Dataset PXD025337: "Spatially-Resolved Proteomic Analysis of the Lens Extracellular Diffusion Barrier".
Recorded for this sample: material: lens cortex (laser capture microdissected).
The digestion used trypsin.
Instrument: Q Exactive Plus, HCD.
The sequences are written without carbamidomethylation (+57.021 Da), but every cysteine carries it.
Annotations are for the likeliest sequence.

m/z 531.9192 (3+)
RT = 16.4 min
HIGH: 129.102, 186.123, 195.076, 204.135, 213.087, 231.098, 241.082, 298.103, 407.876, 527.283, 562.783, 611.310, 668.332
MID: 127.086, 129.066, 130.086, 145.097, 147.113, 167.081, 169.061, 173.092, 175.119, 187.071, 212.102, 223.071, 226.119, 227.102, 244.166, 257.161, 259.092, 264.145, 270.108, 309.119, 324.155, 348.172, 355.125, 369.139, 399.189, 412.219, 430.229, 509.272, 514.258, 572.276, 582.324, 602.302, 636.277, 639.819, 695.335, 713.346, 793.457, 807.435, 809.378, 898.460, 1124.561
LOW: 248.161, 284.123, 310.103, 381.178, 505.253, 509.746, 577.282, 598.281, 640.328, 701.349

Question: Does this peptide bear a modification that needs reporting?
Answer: No, none to report.

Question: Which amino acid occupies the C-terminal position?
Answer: Residue: lysine (K).

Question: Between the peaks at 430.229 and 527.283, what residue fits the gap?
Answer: Gap: 97.054 | Match: proline (P) | Residue mass: 97.053

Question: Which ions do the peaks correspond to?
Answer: y_1-H2O at 129.102, y_1-NH3 at 130.086, y_1 at 147.113, int. EG-H2O at 169.061, y_2-H2O at 186.123, int. EG at 187.071, y_2 at 204.135, int. GGP at 212.102, int. PE at 227.102, a_2 at 231.098, b_2-H2O at 241.082, b_2 at 259.092, y_5 2+ at 264.145, int. PEG at 284.123, b_3-H2O at 298.103, int. PPE at 324.155, y_7-H2O 2+ at 348.172, b_4-H2O at 355.125, int. GPPE at 381.178, y_4-H2O at 412.219, y_4 at 430.229, y_10-H2O 2+ at 505.253, y_5-H2O at 509.272, y_10 2+ at 514.258, y_5 at 527.283, y_11 2+ at 562.783, int. PEGKGE at 598.281, y_12-H2O 2+ at 602.302, y_12 2+ at 611.310, y_13 2+ at 639.819, y_14 2+ at 668.332, y_7-H2O at 695.335, y_7 at 713.346, y_9 at 898.460, y_11 at 1124.561

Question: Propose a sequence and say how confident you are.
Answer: EEGGPPEGKGEPPEGK (99%)

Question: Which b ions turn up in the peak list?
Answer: b2.

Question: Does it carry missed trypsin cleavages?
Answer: 1; cleavage was missed after K9.

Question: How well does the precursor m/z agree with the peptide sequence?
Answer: m/z (calc) = 531.9179; error = +2.5 ppm.

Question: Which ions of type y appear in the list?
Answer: y1, y2, y4, y5, y7, y9, y10, y11, y12, y13 and y14.